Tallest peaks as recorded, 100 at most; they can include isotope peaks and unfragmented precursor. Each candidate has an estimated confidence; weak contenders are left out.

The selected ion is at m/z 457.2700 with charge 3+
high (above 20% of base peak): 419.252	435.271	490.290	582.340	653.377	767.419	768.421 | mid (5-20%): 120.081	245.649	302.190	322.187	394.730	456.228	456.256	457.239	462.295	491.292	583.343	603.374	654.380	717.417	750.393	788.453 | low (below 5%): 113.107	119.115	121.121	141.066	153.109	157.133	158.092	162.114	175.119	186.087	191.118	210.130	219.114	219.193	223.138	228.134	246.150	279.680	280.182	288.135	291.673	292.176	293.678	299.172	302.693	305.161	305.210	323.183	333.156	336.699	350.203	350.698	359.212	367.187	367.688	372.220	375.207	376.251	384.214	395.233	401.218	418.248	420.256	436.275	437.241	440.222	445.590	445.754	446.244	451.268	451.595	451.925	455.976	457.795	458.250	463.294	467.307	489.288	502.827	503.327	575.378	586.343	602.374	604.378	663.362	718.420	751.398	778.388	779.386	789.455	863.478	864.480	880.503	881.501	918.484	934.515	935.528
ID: (itraq8)-NALNAFLFR (prob. 99%)
Mods: an iTRAQ 8-plex tag on the N-terminus; Molecular formula: C57[13C]7H100N17[15N]O15; Cleavages seen: 8 of 8; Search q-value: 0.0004; Protein match: AAA+ ATPase domain-containing protein (PHATRDRAFT_44478, B7FU93); Protein's organism: Phaeodactylum tricornutum
Peak annotations:
mz,ion
175.119,y1 +R
322.187,y2 +F
435.271,y3 +L
582.340,y4 +F
291.673,y4^2+
653.377,y5 +A
767.419,y6 +N
384.214,y6^2+
880.503,y7 +L
419.252,b1 +(itraq8)-N
490.290,b2 +A
603.374,b3 +L
717.417,b4 +N
788.453,b5 +A
935.528,b6 +F
158.092,y1-NH3
305.161,y2-NH3
418.248,y3-NH3
750.393,y6-NH3
863.478,y7-NH3
934.515,y8-NH3
462.295,a2
575.378,a3
451.268,precursor-H2O^3+
451.595,precursor-NH3^3+
186.087,int NA
191.118,int AF-CO
219.114,int AF
228.134,int LN
299.172,int ALN
333.156,int NAF
305.210,cleaved tag
113.107,reporter ion
119.115,reporter ion
121.121,reporter ion
292.176,y4^2+ isotope
420.256,b1 isotope
436.275,y3 isotope
451.925,precursor-NH3^3+ isotope
463.294,a2 isotope
491.292,b2 isotope
583.343,y4 isotope
604.378,b3 isotope
654.380,y5 isotope
718.420,b4 isotope
751.398,y6-NH3 isotope
768.421,y6 isotope
789.455,b5 isotope
864.480,y7-NH3 isotope
881.501,y7 isotope

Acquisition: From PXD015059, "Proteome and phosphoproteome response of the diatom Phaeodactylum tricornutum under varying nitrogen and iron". Sample from Phaeodactylum tricornutum. Recorded for this sample: material: cells. Proteins were digested with trypsin. The instrument used was LTQ Orbitrap Velos.